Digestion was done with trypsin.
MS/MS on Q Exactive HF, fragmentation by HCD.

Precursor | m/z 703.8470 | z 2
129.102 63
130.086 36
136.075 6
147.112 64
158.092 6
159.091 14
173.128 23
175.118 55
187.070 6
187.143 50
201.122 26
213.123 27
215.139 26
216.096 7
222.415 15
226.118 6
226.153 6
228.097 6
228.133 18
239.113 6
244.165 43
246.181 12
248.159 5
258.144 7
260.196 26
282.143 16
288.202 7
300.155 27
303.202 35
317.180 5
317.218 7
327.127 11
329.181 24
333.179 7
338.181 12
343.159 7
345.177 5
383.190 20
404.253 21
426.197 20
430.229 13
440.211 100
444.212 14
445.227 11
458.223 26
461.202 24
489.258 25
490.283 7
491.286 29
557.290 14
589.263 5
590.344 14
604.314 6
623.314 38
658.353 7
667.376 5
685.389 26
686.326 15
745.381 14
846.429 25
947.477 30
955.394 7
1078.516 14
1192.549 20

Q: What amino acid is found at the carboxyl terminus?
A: Arginine, i.e. R.

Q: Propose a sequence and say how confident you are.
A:
1) TLNMTTSPEEKR | 99%

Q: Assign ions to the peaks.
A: y1 (175.12), y5 (658.35), y6 (745.38), y7 (846.43), y8 (947.48), y9 (1078.52), y10 (1192.55), b2 (215.14), b3 (329.18), y1-NH3 (158.09), a2 (187.14)